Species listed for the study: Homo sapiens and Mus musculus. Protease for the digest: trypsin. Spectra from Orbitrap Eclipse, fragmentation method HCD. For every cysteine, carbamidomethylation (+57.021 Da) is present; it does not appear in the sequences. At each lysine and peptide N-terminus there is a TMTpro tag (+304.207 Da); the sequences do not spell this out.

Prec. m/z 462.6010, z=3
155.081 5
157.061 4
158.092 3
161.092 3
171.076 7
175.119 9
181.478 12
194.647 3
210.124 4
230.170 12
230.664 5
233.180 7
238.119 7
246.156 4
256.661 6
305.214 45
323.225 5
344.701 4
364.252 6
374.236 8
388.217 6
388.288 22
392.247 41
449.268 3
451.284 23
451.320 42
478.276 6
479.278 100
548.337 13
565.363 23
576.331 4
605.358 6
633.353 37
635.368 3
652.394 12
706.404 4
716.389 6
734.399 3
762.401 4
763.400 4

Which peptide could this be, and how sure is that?
1) SSPGTSNK: 0.99

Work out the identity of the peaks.
155.081 -> int. PG, 305.214 -> whole tag, 364.252 -> a1, 392.247 -> b1, 451.284 -> a2, 451.320 -> y1, 479.278 -> b2, 548.337 -> a3, 565.363 -> y2, 576.331 -> b3, 605.358 -> a4, 633.353 -> b4, 635.368 -> y3-NH3, 652.394 -> y3, 706.404 -> a5, 716.389 -> b5-H2O, 734.399 -> b5